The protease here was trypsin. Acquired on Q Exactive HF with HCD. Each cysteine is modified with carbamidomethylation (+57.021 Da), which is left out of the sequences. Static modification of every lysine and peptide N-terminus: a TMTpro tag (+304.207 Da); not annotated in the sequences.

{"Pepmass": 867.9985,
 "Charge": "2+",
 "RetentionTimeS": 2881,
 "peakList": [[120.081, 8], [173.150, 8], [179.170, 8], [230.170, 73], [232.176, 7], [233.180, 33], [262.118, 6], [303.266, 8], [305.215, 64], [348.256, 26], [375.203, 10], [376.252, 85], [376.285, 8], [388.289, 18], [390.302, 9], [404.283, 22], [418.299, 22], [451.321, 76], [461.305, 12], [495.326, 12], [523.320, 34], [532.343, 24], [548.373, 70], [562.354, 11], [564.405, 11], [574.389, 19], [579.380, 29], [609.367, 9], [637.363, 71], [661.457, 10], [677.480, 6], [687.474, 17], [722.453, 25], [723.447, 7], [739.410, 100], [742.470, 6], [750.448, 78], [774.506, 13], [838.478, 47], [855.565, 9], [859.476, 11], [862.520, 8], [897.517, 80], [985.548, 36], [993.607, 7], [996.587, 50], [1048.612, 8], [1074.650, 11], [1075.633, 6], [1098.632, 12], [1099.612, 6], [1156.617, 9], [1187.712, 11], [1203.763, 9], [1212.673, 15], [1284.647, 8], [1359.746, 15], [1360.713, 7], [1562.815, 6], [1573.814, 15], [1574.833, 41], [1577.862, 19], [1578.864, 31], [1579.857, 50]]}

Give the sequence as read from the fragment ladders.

From precursor m/z 867.9985 and charge 2+, the neutral mass comes to 1733.982 Da.

We read the y series from the C-terminus, starting from water plus a proton (19.018):
y1 451.321: +432.303 = K(+304.21)
y2 579.380: +128.059 = Q
y3 739.410: +160.030 = C(+57.02)
y4 838.478: +99.068 = V
y5 985.548: +147.070 = F
y6 1098.632: +113.084 = L/I
y7 1212.673: +114.041 = N
y8 1359.746: +147.073 = F
Last y ion to MH+: 375.24 = A with the terminal +304.21

b series read N-terminus first; origin at a proton (1.007):
b1 376.252: +375.245 = A with the terminal +304.21
b2 523.320: +147.068 = F
b3 637.363: +114.043 = N
b4 750.448: +113.085 = L/I
b5 897.517: +147.069 = F
b6 996.587: +99.070 = V
b7 1156.617: +160.030 = C(+57.02)
From the last b ion to the whole peptide (MH+ - H2O): 560.36 = a gap (could be K(+304.21) + Q, in either order)

With a calculated mass of 1733.978 Da, AFNLFVCQK is the matched peptide. The mass differences alone cannot distinguish L from I.

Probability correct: 0.99
Marked peaks:
- 120.081: imm F
- 262.118: int(FN)
- 305.215: tag ion
- 348.256: a1
- 375.203: int(FNL)
- 376.252: b1
- 451.321: y1
- 495.326: a2
- 523.320: b2
- 562.354: y2-NH3
- 579.380: y2
- 609.367: a3
- 637.363: b3
- 722.453: a4
- 739.410: y3
- 750.448: b4
- 838.478: y4
- 897.517: b5
- 985.548: y5
- 996.587: b6
- 1098.632: y6
- 1156.617: b7
- 1212.673: y7
- 1359.746: y8